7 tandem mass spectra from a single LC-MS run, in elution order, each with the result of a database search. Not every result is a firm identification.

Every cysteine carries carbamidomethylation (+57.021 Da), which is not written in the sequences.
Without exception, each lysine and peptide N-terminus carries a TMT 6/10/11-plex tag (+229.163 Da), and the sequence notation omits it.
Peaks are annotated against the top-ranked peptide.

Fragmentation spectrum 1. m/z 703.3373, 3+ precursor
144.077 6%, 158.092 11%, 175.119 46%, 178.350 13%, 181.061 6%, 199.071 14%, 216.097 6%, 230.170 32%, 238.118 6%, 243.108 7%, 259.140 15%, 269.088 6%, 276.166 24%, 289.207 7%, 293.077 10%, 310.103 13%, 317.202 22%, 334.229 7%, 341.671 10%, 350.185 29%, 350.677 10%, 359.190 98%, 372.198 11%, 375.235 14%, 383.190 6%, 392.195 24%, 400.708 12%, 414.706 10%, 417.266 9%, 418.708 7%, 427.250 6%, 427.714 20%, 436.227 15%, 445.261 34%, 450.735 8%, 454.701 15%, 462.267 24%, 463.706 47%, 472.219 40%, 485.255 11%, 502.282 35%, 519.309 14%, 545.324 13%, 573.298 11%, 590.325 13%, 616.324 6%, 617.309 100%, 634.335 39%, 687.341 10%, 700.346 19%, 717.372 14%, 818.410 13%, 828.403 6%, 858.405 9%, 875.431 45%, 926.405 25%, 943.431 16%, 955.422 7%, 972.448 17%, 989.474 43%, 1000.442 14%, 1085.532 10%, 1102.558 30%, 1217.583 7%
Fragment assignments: none made
Proposed peptides: none found

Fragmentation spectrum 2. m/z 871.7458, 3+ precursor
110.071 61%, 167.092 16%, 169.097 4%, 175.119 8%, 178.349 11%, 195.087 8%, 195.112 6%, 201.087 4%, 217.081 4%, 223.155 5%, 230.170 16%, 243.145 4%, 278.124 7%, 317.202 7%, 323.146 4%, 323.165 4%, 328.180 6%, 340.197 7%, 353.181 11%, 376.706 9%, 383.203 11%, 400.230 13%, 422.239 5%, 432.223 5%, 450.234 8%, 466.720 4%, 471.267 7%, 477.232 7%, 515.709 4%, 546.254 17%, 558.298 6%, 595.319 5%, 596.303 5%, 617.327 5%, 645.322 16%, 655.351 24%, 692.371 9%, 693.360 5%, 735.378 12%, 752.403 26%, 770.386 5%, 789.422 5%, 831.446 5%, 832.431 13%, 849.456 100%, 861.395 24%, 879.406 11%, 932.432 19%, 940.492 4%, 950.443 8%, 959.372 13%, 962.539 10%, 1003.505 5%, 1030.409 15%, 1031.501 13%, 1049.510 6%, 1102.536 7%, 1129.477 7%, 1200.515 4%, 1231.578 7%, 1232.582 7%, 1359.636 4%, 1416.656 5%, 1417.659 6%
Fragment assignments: none made
Proposed peptides: none found

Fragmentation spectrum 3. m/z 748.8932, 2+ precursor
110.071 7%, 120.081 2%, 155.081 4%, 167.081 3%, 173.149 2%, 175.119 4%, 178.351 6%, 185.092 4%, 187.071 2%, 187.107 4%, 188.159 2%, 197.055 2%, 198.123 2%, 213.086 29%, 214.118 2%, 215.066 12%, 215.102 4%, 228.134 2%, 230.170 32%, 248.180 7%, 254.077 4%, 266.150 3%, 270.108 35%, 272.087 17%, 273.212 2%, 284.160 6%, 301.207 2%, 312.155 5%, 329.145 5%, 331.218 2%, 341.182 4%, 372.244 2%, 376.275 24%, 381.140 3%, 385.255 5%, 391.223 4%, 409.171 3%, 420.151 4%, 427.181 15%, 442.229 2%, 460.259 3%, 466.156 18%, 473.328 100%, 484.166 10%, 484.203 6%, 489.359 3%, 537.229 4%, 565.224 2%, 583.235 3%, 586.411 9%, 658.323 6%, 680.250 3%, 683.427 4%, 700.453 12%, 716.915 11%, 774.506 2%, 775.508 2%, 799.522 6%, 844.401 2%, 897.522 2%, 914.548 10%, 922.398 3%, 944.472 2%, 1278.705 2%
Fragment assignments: none made
Proposed peptides: no peptide assigned

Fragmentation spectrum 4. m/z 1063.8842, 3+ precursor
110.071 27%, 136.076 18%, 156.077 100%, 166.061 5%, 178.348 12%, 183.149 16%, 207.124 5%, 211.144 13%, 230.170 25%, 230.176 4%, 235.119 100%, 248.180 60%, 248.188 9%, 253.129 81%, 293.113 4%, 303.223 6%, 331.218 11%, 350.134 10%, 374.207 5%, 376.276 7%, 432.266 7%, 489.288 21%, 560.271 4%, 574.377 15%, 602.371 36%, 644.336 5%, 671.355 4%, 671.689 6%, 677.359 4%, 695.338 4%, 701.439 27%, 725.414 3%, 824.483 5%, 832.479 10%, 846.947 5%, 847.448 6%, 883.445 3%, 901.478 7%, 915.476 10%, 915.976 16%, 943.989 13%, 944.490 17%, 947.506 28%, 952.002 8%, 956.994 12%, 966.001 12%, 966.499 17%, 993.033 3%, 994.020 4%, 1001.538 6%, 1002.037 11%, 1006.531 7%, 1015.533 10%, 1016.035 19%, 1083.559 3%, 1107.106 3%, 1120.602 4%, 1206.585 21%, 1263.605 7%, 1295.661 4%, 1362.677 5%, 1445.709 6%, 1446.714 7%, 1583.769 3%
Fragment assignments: none made
Proposed peptides: no confident match

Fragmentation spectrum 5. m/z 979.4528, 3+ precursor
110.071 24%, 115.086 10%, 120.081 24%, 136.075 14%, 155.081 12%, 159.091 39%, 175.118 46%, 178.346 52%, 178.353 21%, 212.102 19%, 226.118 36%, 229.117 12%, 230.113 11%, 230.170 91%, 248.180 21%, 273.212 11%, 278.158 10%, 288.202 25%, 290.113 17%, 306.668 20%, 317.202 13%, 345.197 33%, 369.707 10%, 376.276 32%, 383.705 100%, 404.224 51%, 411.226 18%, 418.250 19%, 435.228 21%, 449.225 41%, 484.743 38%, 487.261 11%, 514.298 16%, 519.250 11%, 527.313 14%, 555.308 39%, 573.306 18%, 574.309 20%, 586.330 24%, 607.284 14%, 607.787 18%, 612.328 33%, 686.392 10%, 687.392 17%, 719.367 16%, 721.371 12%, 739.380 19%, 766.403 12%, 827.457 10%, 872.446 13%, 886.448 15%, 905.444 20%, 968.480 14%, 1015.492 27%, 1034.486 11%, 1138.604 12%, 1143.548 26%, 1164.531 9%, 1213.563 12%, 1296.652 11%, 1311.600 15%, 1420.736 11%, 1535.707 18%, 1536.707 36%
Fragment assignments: none made
Proposed peptides: unassigned

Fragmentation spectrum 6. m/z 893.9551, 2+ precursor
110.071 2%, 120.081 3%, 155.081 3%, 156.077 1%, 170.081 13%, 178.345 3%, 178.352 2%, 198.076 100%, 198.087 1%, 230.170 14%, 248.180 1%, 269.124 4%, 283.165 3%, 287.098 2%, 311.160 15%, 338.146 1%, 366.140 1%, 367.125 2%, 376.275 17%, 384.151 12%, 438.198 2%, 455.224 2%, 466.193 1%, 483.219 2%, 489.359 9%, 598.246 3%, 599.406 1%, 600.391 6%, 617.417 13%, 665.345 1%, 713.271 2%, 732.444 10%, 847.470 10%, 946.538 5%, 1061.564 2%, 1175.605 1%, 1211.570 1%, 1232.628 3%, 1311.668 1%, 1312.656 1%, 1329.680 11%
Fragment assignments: none made
Proposed peptides: unassigned

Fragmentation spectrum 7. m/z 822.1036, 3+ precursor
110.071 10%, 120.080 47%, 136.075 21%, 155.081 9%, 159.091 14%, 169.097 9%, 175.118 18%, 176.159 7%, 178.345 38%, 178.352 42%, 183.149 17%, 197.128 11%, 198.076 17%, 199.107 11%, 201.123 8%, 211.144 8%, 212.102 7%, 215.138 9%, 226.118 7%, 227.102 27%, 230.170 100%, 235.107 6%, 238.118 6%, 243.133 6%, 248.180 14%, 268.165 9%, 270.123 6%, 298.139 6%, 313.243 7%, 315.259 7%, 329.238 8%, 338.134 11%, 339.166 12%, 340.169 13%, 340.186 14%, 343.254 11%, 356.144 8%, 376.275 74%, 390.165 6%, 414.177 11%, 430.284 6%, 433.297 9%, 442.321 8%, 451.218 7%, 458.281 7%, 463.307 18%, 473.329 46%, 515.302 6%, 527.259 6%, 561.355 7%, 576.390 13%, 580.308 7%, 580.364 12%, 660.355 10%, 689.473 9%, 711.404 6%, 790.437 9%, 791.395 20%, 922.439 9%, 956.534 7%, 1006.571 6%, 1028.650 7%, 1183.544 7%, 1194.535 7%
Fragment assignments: none made
Proposed peptides: no confident match

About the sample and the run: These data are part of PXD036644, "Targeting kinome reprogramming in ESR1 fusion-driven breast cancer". Organisms in this study: Homo sapiens and Mus musculus. Cryo-pulverized tumors lysed in 8M urea, LysC/trypsin digested, TMT11 labelled, high-pH RP fractionated (96 to 25 fractions); Fe-NTA phosphopeptide enrichment; Easy-nLC 1200 with Orbitrap Fusion Lumos, HCD. Conditions of this sample: material: patient-derived xenograft tumor; clinical group: ER-positive breast cancer; fraction: 05. Protein digestion was performed with trypsin. Fragmentation type: HCD.